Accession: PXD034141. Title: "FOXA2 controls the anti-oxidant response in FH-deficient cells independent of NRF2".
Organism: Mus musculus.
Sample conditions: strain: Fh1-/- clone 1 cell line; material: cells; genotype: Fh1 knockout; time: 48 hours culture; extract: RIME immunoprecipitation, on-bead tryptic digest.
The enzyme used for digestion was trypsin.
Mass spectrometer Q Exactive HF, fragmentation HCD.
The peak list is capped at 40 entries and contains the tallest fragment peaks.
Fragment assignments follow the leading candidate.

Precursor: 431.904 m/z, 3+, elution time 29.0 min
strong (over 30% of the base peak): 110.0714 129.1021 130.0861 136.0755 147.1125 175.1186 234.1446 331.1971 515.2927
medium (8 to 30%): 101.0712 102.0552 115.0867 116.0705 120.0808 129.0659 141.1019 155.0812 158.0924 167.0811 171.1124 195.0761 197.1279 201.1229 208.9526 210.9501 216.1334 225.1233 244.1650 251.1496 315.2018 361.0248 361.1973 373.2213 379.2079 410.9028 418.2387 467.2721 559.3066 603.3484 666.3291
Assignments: y1 +K 147.11; y2 +S 234.14; y3 +P 331.20; y5 +EV 559.31; b2 +HL 251.15; b3 +Q 379.21; y1-H2O 129.10; y1-NH3 130.09; y2-H2O 216.13; b3-H2O 361.20; immonium Q 101.07; immonium E 102.06; immonium H 110.07
Suggested sequence: HLQAQGVEVPSK selected as M+1
Confidence: 85%
Also possible: n/a
Modifications: none; Elemental formula: C56H93N17O18; Calculated monoisotopic mass: 1291.6884 Da; Intensity explained: 49%; Residues whose order the peaks leave open: H1-L2, A4-V7, E8-V9